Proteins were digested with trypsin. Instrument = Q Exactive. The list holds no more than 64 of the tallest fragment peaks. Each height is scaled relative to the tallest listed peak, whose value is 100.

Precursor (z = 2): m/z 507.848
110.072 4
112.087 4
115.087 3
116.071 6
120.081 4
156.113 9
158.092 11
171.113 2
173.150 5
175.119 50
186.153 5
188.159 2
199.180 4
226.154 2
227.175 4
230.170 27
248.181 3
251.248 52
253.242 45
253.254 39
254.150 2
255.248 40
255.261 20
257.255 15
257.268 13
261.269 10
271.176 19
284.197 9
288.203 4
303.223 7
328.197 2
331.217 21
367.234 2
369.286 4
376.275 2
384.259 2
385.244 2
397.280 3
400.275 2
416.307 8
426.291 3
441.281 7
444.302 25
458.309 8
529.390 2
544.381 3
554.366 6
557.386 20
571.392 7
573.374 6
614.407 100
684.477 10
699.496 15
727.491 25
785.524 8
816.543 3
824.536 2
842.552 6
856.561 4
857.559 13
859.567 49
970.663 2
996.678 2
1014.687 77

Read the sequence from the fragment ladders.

Neutral mass 1013.681 Da (precursor m/z 507.848, 2+).

y series, read from the C-terminus, starting from water plus a proton (19.018):
y1 175.119: +156.101 = R
y2 288.203: +113.084 = L/I
y4 458.309: +170.106 = a gap, perhaps A + V, or G + L/I
y5 571.392: +113.083 = L/I
y6 684.477: +113.085 = L/I
Mass difference, last y ion to MH+: 330.21 = T with the terminal +229.16

Here is the b series, read from the N-terminus and starting from a proton (1.007):
b1 331.217: +330.210 = T with the terminal +229.16
b2 444.302: +113.085 = L/I
b3 557.386: +113.084 = L/I
b4 614.407: +57.021 = G
b5 727.491: +113.084 = L/I
(MH+ - H2O) less the final b ion: 269.19 = a gap, perhaps L/I + R

matched_peptide = [TMT6plex]-TILGIIR; calculated_mass = 1013.680 Da. The ladders do not distinguish L from I.

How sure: near certain, 98%
Labelled peaks: 175.119 is y1; 288.203 is y2; 458.309 is y4; 571.392 is y5; 684.477 is y6; 331.217 is b1; 444.302 is b2; 557.386 is b3; 614.407 is b4; 727.491 is b5; 158.092 is y1-NH3; 271.176 is y2-NH3; 384.259 is y3-NH3; 441.281 is y4-NH3; 554.366 is y5-NH3; 426.291 is b2-H2O; 303.223 is a1; 416.307 is a2; 529.390 is a3; 699.496 is a5; 1014.687 is precursor; 284.197 is internal-ILG; 397.280 is internal-ILGI; 112.087 is imm. R-NH3; 230.170 is whole tag